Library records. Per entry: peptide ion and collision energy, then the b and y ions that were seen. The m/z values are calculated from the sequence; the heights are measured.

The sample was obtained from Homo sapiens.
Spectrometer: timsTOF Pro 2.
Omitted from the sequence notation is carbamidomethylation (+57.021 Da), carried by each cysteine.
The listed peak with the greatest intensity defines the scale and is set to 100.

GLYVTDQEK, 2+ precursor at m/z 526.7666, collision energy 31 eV
334.176 [45] (b3)
519.241 [20] (y4)
620.289 [100] (y5)
719.357 [42] (y6)
882.420 [22] (y7)

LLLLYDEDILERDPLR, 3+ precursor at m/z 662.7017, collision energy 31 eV
227.175 [100] (b2)
340.259 [91] (b3)
385.256 [50] (y3)
616.407 [23] (b5)
685.849 [79] (y11^2)
767.381 [39] (y12^2)
880.465 [79] (y14^2)
906.493 [62] (b15^2)

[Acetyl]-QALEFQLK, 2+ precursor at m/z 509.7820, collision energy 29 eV
242.114 [100] (b2)
260.197 [46] (y2)
355.198 [58] (b3)
664.366 [54] (y5)
759.367 [47] (b6)
777.451 [86] (y6)
848.488 [54] (y7)
872.451 [24] (b7)

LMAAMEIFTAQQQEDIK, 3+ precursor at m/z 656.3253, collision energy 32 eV
245.132 [64] (b2)
260.197 [25] (y2)
316.169 [82] (b3)
375.224 [25] (y3)
387.206 [34] (b4)
444.725 [53] (y7^2)
480.243 [44] (y8^2)
504.266 [11] (y4)
518.247 [59] (b5)
530.767 [47] (y9^2)
632.325 [79] (y5)
647.289 [22] (b6)
760.373 [55] (b7)
760.384 [45] (y6)
888.442 [33] (y7)
907.442 [13] (b8)
959.479 [73] (y8)
1060.527 [100] (y9)
1207.595 [44] (y10)